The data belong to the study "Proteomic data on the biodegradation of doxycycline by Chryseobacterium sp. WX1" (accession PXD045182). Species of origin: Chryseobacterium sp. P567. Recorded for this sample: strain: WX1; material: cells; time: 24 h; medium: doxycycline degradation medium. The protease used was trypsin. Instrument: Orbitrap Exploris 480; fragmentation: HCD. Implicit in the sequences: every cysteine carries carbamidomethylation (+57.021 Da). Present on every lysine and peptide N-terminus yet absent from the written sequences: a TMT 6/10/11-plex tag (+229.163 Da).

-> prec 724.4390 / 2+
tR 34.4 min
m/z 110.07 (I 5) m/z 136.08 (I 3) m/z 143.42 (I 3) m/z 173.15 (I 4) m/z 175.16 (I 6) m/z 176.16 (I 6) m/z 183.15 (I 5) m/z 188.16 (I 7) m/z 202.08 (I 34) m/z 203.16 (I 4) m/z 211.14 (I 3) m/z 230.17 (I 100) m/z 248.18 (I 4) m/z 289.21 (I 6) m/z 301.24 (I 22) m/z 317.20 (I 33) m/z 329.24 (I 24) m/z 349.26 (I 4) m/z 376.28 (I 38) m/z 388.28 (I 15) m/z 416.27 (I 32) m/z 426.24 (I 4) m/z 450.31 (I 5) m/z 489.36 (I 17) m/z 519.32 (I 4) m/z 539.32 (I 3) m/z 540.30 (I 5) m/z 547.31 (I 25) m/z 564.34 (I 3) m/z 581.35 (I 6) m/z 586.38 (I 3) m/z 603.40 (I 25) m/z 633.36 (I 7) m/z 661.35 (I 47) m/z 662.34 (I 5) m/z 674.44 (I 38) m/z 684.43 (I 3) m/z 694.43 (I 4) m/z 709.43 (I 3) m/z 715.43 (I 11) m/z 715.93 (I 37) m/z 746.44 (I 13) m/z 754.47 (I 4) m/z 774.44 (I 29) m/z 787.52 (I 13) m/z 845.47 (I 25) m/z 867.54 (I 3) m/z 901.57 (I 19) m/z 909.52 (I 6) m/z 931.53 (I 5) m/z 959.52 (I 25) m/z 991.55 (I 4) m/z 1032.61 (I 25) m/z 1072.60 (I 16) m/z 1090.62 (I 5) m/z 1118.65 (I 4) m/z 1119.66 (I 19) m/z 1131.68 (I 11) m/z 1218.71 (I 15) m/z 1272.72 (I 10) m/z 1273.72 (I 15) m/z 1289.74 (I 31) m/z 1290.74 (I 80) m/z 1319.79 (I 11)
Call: SVMNLANLK
Estimated confidence: 0.70
Close rivals: anything else (prob. 0.30)
Annotation: {"230.17": "cleaved tag", "661.35": "b4", "376.28": "y1", "674.44": "y4", "715.93": "precursor-NH3++", "317.20": "b1", "416.27": "b2", "774.44": "b5", "1032.61": "y7", "959.52": "b7", "603.40": "y3", "547.31": "b3", "845.47": "b6", "901.57": "y6", "489.36": "y2", "1072.60": "b8", "388.28": "a2", "746.44": "a5", "787.52": "y5", "715.43": "precursor-H2O++", "1131.68": "y8", "633.36": "a4", "289.21": "a1", "931.53": "a7", "519.32": "a3", "586.38": "y3-NH3"}